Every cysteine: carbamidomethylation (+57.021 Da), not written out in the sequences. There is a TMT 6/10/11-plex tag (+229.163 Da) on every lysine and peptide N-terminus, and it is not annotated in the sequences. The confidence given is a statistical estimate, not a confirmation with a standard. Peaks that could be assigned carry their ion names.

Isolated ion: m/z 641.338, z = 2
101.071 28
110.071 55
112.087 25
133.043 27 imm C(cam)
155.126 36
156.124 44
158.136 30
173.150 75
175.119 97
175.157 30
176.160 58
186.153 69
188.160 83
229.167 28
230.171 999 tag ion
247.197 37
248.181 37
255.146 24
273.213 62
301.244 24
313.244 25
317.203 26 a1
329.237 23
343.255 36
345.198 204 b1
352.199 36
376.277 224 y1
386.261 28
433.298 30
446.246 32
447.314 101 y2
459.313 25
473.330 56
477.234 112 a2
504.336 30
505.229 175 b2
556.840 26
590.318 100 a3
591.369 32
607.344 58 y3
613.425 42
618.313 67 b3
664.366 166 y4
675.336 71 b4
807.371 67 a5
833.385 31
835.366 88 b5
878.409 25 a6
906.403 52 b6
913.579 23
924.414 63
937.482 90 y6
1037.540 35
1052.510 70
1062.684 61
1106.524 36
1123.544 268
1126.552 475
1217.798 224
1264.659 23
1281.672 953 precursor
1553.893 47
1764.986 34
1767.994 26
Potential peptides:
1. DCLGCAK (0.99)
Mods: only the fixed ones
Cleavages seen: 6 of 6
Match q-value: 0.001
Protein's organism: Homo sapiens
Precursor neutral mass: 1280.661 Da
Residues the ladder does not order: none

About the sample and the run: Organism of origin: Homo sapiens. Human iPSC-derived alveolar epithelial type 2 cells (iAEC2s) engineered with a doxycycline-inducible oncogenic KRAS G12D cassette were used to model the earliest events of lung adenocarcinoma initiation. Dox-exposed and vehicle-exposed cells were compared by TMT-labelled deep proteomics and phosphoproteomics; all eight samples were pooled in one TMT set, so every run holds both conditions. Sample details: strain: iPSC line with NKX2-1 GFP and SFTPC tdTomato reporters; material: iPSC-derived alveolar epithelial type 2 cells; genotype: doxycycline-inducible KRAS G12D in AAVS1; extract: whole proteome; tmt mix: doxycycline vs vehicle. The digesting enzyme was trypsin. Mass spectrometer used: Q Exactive HF-X. The software merged each recognised isotope cluster into one peak at charge 1.